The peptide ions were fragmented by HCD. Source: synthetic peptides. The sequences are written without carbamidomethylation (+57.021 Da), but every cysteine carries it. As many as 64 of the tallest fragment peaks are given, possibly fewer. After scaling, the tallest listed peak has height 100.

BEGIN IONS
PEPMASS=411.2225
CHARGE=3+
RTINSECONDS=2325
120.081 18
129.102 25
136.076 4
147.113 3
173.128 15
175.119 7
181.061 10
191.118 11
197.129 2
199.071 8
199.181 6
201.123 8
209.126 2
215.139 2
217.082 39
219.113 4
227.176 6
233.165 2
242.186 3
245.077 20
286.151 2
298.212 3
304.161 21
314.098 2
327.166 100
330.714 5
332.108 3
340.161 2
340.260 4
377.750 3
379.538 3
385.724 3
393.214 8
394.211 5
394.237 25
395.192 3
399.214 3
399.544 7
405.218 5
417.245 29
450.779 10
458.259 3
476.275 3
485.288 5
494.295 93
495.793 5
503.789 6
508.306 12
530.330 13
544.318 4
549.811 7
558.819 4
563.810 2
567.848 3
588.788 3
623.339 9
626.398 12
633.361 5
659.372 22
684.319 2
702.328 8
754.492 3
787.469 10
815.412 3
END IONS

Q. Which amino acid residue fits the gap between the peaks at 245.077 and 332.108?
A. Peak-to-peak difference 87.031; matches serine (S), residue mass 87.032.

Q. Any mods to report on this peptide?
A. No, nothing to report.

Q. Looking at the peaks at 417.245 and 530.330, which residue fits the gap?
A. With a residue mass of 113.084, leucine or isoleucine (L/I) matches the gap of 113.085.

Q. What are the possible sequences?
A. DESLKELLER
Match probability: 99%
Could also be: none in contention

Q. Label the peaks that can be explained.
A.
m/z 494.295: y8^2+
m/z 217.082: a2
m/z 417.245: y3
m/z 394.237: y6^2+
m/z 659.372: y5
m/z 304.161: y2
m/z 245.077: b2
m/z 173.128: internal SL-28
m/z 530.330: y4
m/z 450.779: y7^2+
m/z 787.469: y6
m/z 201.123: internal SL
m/z 702.328: b6
m/z 175.119: y1
m/z 549.811: y9-18^2+
m/z 199.181: internal LL-28
m/z 227.176: internal LL
m/z 405.218: p-18^3+
m/z 485.288: y8-18^2+
m/z 558.819: y9^2+
m/z 242.186: internal LK
m/z 458.259: internal ESLK
m/z 385.724: y6-17^2+
m/z 815.412: b7
m/z 332.108: b3
m/z 209.126: y3^2+
m/z 684.319: b6-18
m/z 286.151: y2-18
m/z 314.098: b3-18